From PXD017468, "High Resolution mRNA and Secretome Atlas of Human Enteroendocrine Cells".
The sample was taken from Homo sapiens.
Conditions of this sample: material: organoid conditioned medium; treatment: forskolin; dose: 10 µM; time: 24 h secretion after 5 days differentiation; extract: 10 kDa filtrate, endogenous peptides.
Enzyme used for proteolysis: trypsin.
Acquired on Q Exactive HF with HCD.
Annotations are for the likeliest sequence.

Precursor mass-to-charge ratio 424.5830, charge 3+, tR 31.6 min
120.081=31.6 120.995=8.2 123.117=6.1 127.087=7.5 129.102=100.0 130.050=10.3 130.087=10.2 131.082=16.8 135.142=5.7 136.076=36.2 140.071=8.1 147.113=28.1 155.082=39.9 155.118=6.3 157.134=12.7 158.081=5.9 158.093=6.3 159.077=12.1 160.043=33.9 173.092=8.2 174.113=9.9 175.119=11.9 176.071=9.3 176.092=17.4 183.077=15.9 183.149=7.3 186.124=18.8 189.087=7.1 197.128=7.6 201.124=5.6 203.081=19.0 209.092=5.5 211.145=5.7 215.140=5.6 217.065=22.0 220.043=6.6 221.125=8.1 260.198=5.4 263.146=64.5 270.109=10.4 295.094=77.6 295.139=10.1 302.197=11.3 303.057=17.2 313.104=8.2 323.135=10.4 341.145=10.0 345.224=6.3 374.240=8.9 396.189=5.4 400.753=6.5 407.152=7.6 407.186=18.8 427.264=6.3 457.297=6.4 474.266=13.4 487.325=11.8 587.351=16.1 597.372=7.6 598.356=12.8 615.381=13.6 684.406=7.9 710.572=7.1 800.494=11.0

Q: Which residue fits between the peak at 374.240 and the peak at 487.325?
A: Delta = 113.085; match: leucine or isoleucine (L/I) (residue mass 113.084).

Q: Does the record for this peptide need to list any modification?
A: No modification to report.

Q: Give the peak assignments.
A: y1 +K at 147.113, y2 +L at 260.198, y3 +N at 374.240, y4 +L at 487.325, y5 +Q at 615.381, y7 +GK at 800.494, y7++ at 400.753, y8++ +L at 457.297, y1-H2O at 129.102, y1-NH3 at 130.087, y5-NH3 at 598.356, b2-H2O at 183.077, b3-H2O at 270.109, b4-H2O at 341.145, a2 at 173.092

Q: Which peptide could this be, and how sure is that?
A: EASALGKQLNLK [99%]

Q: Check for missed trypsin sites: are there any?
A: Yes: after K7 (1 in all).

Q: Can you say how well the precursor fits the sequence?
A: The calculated value is m/z 424.5821, and the resulting error is +2.1 ppm.

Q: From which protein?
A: Apolipoprotein A-I (APOA1, P15497, Bos taurus), residues 57 to 68.

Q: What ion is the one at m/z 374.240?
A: It is y3 at m/z 374.240: the last 3 residues (NLK), charge 1+.